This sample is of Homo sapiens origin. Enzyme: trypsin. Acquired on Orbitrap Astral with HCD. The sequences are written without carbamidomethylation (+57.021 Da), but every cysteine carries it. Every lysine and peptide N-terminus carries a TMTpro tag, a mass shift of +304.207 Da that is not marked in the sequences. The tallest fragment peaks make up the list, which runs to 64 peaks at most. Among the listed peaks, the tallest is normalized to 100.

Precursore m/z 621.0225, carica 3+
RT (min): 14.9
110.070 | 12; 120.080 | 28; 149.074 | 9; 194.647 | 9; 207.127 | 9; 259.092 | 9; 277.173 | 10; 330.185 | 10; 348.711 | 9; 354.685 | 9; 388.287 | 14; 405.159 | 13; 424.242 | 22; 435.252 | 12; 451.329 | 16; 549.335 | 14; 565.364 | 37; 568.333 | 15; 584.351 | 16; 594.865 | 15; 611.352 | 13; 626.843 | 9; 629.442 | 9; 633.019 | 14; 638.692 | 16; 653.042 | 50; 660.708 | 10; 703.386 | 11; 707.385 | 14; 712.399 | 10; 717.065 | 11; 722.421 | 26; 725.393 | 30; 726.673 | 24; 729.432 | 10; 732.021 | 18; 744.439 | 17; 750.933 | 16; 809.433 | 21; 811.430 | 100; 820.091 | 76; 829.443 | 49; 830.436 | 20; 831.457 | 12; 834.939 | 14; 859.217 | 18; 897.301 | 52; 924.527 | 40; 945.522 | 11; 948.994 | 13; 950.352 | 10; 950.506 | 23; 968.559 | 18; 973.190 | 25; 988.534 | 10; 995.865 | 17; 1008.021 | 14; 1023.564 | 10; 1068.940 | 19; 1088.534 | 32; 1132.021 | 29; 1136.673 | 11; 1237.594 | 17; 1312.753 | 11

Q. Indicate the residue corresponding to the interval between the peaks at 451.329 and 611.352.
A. The residue mass of cysteine (C) with carbamidomethylation is 160.031, which matches the gap of 160.023.

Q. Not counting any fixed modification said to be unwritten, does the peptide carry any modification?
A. No, nothing to report.

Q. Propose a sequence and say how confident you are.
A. MLFDLLVNCK (prob. 99%)

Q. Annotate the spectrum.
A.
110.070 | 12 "?"; 120.080 | 28 "Imm-F"; 149.074 | 9 "?"; 194.647 | 9 "?"; 207.127 | 9 "?"; 259.092 | 9 "?"; 277.173 | 10 "?"; 330.185 | 10 "?"; 348.711 | 9 "?"; 354.685 | 9 "y3-NH3++"; 388.287 | 14 "?"; 405.159 | 13 "?"; 424.242 | 22 "?"; 435.252 | 12 "?"; 451.329 | 16 "y1"; 549.335 | 14 "b2"; 565.364 | 37 "?"; 568.333 | 15 "?"; 584.351 | 16 "?"; 594.865 | 15 "?"; 611.352 | 13 "y2"; 626.843 | 9 "?"; 629.442 | 9 "?"; 633.019 | 14 "?"; 638.692 | 16 "?"; 653.042 | 50 "?"; 660.708 | 10 "?"; 703.386 | 11 "?"; 707.385 | 14 "y3-H2O"; 712.399 | 10 "?"; 717.065 | 11 "?"; 722.421 | 26 "?"; 725.393 | 30 "y3"; 726.673 | 24 "?"; 729.432 | 10 "?"; 732.021 | 18 "?"; 744.439 | 17 "?"; 750.933 | 16 "?"; 809.433 | 21 "?"; 811.430 | 100 "b4"; 820.091 | 76 "?"; 829.443 | 49 "?"; 830.436 | 20 "?"; 831.457 | 12 "?"; 834.939 | 14 "?"; 859.217 | 18 "?"; 897.301 | 52 "?"; 924.527 | 40 "b5"; 945.522 | 11 "?"; 948.994 | 13 "?"; 950.352 | 10 "?"; 950.506 | 23 "?"; 968.559 | 18 "?"; 973.190 | 25 "?"; 988.534 | 10 "?"; 995.865 | 17 "?"; 1008.021 | 14 "?"; 1023.564 | 10 "?"; 1068.940 | 19 "?"; 1088.534 | 32 "?"; 1132.021 | 29 "?"; 1136.673 | 11 "b7"; 1237.594 | 17 "?"; 1312.753 | 11 "?"

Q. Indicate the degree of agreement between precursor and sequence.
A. Compared with the calculated m/z (621.0239), the error amounts to -2.2 ppm.

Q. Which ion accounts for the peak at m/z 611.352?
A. At m/z 611.352: y2, corresponding to the last 2 residues (CK), charge 1+.

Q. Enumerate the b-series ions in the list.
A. b2, b4, b5 and b7.

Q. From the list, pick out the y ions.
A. y1, y2 and y3.